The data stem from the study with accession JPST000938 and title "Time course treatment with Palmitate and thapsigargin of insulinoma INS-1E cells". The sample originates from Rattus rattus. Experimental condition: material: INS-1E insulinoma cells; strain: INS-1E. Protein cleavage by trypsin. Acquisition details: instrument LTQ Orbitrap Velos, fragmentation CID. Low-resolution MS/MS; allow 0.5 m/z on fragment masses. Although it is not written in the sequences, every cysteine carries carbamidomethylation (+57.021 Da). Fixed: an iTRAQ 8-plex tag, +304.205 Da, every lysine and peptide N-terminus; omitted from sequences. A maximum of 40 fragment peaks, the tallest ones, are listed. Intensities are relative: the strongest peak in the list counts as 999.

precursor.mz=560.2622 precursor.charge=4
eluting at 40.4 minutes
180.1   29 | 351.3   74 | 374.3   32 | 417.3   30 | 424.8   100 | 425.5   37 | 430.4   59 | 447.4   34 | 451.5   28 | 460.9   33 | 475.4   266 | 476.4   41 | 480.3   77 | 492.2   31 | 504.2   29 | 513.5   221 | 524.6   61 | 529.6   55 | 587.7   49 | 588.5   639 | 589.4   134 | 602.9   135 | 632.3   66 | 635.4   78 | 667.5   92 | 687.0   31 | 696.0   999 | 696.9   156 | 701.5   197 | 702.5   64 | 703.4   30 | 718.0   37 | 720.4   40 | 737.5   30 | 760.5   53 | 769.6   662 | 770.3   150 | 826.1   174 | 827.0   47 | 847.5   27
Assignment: GIIIM[Oxidation]GEDDDSHPSEM[Oxidation]R, 99%
Modifications: oxidation on M5 and oxidation on M16
Elemental formula: C84[13C]7H148N25[15N]O35S2
Precursor mass error: -2.2 ppm
Backbone bonds with an ion: 8 of 16
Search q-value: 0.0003
Peak labels: {"b5(2+)": 424.8, "y7(2+)": 430.4, "a2": 447.4, "b2": 475.4, "b2 13C": 476.4, "y13(3+)": 513.5, "b3": 588.5, "b3 13C": 589.4, "y10(2+)": 602.9, "y5": 635.4, "y11(2+)": 667.5, "y12(2+)": 696.0, "b4": 701.5, "b4 13C": 702.5, "y13(2+)": 769.6, "y14(2+)": 826.1}